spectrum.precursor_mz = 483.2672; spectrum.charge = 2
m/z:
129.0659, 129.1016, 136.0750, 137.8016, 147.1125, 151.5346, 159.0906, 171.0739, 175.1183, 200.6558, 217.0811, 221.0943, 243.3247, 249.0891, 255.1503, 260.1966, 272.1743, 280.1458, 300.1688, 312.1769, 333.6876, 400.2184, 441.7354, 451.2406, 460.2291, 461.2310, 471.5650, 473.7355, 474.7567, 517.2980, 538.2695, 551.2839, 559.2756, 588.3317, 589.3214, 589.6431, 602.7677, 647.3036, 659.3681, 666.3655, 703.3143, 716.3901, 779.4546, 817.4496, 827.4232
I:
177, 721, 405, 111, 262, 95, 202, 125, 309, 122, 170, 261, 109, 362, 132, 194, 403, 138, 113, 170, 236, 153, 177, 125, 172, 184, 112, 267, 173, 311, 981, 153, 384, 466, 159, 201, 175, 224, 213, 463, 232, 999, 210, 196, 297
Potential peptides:
1. WLKPEHR (confidence 95%)
Modifications: none | Theoretical neutral mass: 964.5243 Da | Precursor error: -4.6 ppm | Cleavages seen: 5 of 6 | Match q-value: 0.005 | Taxon: Homo sapiens | Neutral mass: 964.520 Da | Order not fixed by the main ion series: P4-E5
Identified fragments: 159.0906 is W immonium, 175.1183 is y1, 272.1743 is a2, 300.1688 is b2, 312.1769 is y2, 333.6876 is y5++, 474.7567 is precursor-NH3++, 538.2695 is y4, 666.3655 is y5, 779.4546 is y6

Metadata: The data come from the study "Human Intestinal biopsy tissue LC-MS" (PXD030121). Sample: Homo sapiens. The sample: material: colon biopsy tissue; clinical group: severe ulcerative colitis; treatment: none (no infliximab history). Proteins were proteolysed with trypsin. Recorded with HCD fragmentation (instrument: Orbitrap Exploris 480).